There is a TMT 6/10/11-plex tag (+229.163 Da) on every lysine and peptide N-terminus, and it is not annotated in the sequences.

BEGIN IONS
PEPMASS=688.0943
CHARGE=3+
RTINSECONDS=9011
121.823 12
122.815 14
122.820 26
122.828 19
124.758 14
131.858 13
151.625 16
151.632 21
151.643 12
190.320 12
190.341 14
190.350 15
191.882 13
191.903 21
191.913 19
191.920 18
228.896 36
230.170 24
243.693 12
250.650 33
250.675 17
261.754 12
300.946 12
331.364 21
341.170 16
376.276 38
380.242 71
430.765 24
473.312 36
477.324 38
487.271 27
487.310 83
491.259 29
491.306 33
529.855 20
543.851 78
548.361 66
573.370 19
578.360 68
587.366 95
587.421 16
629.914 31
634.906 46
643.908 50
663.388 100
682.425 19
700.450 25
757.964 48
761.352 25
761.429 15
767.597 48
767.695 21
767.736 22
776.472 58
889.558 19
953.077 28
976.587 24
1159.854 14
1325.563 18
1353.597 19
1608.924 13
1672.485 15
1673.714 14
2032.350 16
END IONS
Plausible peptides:
- KGDTLLSLLDATK (0.99)
Mods: only the fixed ones; Chemical formula: C84[13C]12H167N18[15N]3O27; Error: -2.1 ppm; Explained intensity: 52%; Backbone bonds with an ion: 10 of 12; Order not shown by the fragments: K1-D3
Fragment matches:
376.276 y1
477.324 y2
548.361 y3
663.388 y4
776.472 y5
889.558 y6
976.587 y7
380.242 b3(2+)
430.765 b4(2+)
487.310 b5(2+)
543.851 b6(2+)
587.366 b7(2+)
643.908 b8(2+)
700.450 b9(2+)
757.964 b10(2+)
578.360 b7-18(2+)
634.906 b8-18(2+)
682.425 precursor-17(3+)
230.170 whole tag

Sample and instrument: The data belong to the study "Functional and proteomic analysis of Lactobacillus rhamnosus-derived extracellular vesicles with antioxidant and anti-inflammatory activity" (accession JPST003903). Organism of origin: Lacticaseibacillus rhamnosus. Sample details: strain: BS-Pro-8 (KCTC 15876BP); material: bacterial vesicles (extracellular vesicles and cell-derived vesicles, pooled); method: TMT 6-plex, nano-LC C18, Orbitrap Exploris 480; tmt channels: extracellular vesicles and cell-derived vesicles. The proteins were cleaved with trypsin. These are HCD spectra.